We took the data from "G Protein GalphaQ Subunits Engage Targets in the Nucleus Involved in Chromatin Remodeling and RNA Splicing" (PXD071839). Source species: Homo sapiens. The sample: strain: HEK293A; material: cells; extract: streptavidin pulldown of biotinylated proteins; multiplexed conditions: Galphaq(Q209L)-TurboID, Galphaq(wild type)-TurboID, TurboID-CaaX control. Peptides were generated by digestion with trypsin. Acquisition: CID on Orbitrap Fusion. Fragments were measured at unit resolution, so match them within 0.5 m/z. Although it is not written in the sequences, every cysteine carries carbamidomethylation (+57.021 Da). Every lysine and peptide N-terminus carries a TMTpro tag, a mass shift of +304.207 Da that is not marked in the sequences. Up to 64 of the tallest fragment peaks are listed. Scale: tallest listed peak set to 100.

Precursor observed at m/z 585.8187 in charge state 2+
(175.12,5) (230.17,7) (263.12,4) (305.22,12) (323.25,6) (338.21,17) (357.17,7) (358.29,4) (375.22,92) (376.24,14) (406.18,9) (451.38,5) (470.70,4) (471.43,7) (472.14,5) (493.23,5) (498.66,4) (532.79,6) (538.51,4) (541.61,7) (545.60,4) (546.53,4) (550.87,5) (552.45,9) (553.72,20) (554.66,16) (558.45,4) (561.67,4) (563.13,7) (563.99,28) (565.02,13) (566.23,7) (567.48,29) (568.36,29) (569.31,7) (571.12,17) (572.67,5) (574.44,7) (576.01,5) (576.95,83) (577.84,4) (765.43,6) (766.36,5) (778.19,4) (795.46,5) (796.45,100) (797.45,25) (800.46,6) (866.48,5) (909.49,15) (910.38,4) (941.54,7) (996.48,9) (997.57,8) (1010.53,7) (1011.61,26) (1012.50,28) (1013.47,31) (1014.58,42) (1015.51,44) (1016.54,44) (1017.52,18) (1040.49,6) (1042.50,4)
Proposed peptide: TSTSDLSR
Probability: 95%
Mods: only the fixed ones | Calculated monoisotopic mass: 1169.6213 Da | Precursor error: +1.3 ppm | Bond coverage: 5 of 7 | Protein match: Rho GTPase-activating protein 21 (ARHGAP21, Q5T5U3) | Order not fixed by the main ion series: T3-D5
Fragment assignments:
(175.12,5) [y1] (230.17,7) [?] (263.12,4) [?] (305.22,12) [?] (323.25,6) [?] (338.21,17) [?] (357.17,7) [y3-H2O] (358.29,4) [?] (375.22,92) [y3] (376.24,14) [y3 13C] (406.18,9) [b1] (451.38,5) [?] (470.70,4) [?] (471.43,7) [?] (472.14,5) [y4-H2O] (493.23,5) [b2] (498.66,4) [?] (532.79,6) [?] (538.51,4) [?] (541.61,7) [?] (545.60,4) [?] (546.53,4) [?] (550.87,5) [?] (552.45,9) [?] (553.72,20) [?] (554.66,16) [?] (558.45,4) [?] (561.67,4) [?] (563.13,7) [?] (563.99,28) [?] (565.02,13) [?] (566.23,7) [?] (567.48,29) [?] (568.36,29) [?] (569.31,7) [?] (571.12,17) [?] (572.67,5) [?] (574.44,7) [?] (576.01,5) [?] (576.95,83) [precursor-H2O 2+] (577.84,4) [?] (765.43,6) [y7] (766.36,5) [?] (778.19,4) [?] (795.46,5) [?] (796.45,100) [b5] (797.45,25) [b5 13C] (800.46,6) [?] (866.48,5) [?] (909.49,15) [b6] (910.38,4) [b6 13C] (941.54,7) [?] (996.48,9) [b7] (997.57,8) [?] (1010.53,7) [?] (1011.61,26) [?] (1012.50,28) [?] (1013.47,31) [?] (1014.58,42) [?] (1015.51,44) [?] (1016.54,44) [?] (1017.52,18) [?] (1040.49,6) [?] (1042.50,4) [?]